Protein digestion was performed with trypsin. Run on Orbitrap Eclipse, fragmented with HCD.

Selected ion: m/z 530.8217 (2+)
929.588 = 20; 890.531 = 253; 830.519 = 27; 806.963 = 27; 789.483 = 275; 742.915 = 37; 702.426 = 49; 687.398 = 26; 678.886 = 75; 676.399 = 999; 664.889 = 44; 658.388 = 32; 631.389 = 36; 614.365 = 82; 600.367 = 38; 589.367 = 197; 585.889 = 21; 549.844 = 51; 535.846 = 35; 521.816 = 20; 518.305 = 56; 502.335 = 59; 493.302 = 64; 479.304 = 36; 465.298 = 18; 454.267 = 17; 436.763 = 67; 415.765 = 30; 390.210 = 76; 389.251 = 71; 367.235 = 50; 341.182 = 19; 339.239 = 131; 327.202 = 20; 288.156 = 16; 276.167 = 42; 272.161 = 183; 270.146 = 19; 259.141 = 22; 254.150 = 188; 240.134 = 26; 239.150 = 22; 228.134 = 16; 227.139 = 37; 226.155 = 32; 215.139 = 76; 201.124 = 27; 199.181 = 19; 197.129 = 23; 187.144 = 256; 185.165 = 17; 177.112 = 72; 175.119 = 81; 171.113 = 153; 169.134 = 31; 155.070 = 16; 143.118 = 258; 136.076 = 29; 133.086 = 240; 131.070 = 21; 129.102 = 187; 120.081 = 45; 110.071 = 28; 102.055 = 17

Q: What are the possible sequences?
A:
* GLTISSLLTR	99%

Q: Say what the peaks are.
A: {"143.118": "a2", "171.113": "b2", "175.119": "y1", "187.144": "int(LT-28)", "197.129": "int(LT-18)", "201.124": "int(IS)", "215.139": "int(LT)", "254.150": "b3-18", "259.141": "y2-17", "270.146": "int(ISS-18)", "272.161": "b3", "276.167": "y2", "288.156": "int(ISS)", "367.235": "b4-18", "389.251": "y3", "436.763": "y8-18^2", "454.267": "b5-18", "493.302": "y9-18^2", "502.335": "y4", "521.816": "parent-18^2", "589.367": "y5", "658.388": "y6-18", "676.399": "y6", "789.483": "y7", "890.531": "y8"}